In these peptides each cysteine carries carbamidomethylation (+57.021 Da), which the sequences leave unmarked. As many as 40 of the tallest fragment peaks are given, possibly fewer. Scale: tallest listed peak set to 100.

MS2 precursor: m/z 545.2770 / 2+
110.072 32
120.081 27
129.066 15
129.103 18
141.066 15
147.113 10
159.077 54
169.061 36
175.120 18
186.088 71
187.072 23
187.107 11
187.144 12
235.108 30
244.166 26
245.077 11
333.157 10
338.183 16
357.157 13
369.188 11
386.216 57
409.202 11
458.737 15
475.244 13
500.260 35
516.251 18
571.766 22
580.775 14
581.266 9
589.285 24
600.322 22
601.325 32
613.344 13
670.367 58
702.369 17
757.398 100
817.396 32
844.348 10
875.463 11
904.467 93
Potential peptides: {"GQFSGLNPGGR": "99%"}
Formula: C46H72N16O15; Precursor error: +2.9 ppm; Bonds covered: 7 of 10; From protein: Serine/threonine-protein phosphatase PP1-alpha catalytic subunit (PPP1CA, P62136); Location: 307-317; Observed mass: 1088.539 Da
Identified fragments: y1 = 175.120; y4 = 386.216; y5 = 500.260; y6 = 613.344; y7 = 670.367; y8 = 757.398; y9 = 904.467; b2 = 186.088; b3 = 333.157; y4-17 = 369.188; b2-17 = 169.061; FS internal = 235.108; imm F = 120.081

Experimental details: This sample is of Homo sapiens origin. Fragmentation by HCD.